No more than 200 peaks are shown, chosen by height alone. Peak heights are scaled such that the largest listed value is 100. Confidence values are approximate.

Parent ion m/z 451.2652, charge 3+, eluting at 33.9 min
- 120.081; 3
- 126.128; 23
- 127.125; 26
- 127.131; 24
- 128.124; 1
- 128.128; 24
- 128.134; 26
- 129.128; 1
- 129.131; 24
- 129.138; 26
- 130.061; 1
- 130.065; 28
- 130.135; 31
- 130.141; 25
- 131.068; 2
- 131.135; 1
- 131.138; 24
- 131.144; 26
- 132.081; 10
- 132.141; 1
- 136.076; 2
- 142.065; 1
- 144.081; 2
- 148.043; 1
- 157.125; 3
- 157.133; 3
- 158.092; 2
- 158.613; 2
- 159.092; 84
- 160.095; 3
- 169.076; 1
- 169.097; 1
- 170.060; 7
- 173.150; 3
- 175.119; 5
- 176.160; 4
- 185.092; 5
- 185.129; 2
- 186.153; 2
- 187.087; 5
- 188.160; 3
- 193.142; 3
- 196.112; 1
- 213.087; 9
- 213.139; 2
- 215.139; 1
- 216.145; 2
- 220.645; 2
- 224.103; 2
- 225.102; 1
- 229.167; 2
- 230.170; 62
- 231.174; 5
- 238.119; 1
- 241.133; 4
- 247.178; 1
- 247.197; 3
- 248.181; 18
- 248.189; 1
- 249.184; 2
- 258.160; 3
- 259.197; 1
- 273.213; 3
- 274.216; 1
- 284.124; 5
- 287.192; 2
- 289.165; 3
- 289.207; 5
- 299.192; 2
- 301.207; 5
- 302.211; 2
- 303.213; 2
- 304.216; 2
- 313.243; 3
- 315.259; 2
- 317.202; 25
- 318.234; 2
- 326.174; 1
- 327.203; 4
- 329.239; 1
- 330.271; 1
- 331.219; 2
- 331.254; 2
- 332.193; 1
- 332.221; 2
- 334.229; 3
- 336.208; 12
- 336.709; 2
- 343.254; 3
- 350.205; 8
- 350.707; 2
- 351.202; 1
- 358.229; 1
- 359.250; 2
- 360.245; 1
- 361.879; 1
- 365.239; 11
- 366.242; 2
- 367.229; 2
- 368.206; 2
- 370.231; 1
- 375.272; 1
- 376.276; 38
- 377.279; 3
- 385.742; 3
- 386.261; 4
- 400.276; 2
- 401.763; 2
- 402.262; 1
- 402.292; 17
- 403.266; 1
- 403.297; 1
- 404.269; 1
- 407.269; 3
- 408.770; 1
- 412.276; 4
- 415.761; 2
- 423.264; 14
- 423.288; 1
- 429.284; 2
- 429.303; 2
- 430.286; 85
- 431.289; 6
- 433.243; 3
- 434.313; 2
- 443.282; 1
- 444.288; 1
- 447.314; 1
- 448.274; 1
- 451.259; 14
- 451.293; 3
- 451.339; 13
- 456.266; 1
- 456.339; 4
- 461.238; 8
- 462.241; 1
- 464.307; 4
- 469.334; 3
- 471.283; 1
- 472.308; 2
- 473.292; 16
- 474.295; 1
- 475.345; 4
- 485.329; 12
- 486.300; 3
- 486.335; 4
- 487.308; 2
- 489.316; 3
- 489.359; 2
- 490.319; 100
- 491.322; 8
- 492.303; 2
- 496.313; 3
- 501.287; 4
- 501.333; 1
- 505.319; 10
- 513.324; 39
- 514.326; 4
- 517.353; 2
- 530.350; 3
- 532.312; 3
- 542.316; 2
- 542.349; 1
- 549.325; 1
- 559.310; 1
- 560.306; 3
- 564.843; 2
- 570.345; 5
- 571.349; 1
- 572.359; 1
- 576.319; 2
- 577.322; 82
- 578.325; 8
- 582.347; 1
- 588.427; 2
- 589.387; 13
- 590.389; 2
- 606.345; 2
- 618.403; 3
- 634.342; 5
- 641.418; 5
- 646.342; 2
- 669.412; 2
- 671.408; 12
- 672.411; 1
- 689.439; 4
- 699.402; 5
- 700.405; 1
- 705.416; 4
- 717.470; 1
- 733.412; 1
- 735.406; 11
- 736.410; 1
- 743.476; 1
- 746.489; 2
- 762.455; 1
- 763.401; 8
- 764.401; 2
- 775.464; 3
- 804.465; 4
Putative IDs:
* [+229.1629]-SLM[+15.9949]WVNK[+229.1629] (prob. 99%)
Formula: C56[13C]8H104N12[15N]2O15S
Theoretical neutral mass: 1350.7735 Da
Backbone bonds with an ion: 6 of 6
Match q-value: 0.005
Observed mass: 1350.774 Da
Residues whose order the peaks leave open: none
Explained peaks: reporter ion (126.128) | reporter ion (127.125) | reporter ion (127.131) | reporter ion (128.124) | reporter ion (128.128) | reporter ion (128.134) | reporter ion (129.128) | reporter ion (129.131) | reporter ion (129.138) | reporter ion (130.135) | reporter ion (130.141) | reporter ion (131.135) | reporter ion (131.138) | reporter ion (131.144) | reporter ion 13C (132.141) | imm(W) (159.092) | imm(W) 13C (160.095) | intact tag (230.170) | intact tag 13C (231.174) | a1 (289.207) | b1 (317.202) | y1-NH3 (359.250) | y1 (376.276) | y1 13C (377.279) | a2 (402.292) | a2 13C (403.297) | b2-H2O (412.276) | b2 (430.286) | b2 13C (431.289) | y2-H2O (472.308) | y2-NH3 (473.292) | y2-NH3 13C (474.295) | y2 (490.319) | y2 13C (491.322) | b3-CH4SO (513.324) | b3-CH4SO 13C (514.326) | a3 (549.325) | b3-H2O (559.310) | y3-NH3 (572.359) | b3 (577.322) | b3 13C (578.325) | y3 (589.387) | y3 13C (590.389) | b4-CH4SO (699.402) | b4-CH4SO 13C (700.405) | a4 (735.406) | a4 13C (736.410) | b4 (763.401) | b4 13C (764.401) | y4 (775.464)

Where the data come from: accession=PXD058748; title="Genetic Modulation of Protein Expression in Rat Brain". The material is from Rattus norvegicus. Recorded for this sample: material: whole brain. Protease: trypsin. Fragmentation by HCD; spectra measured on Orbitrap Fusion.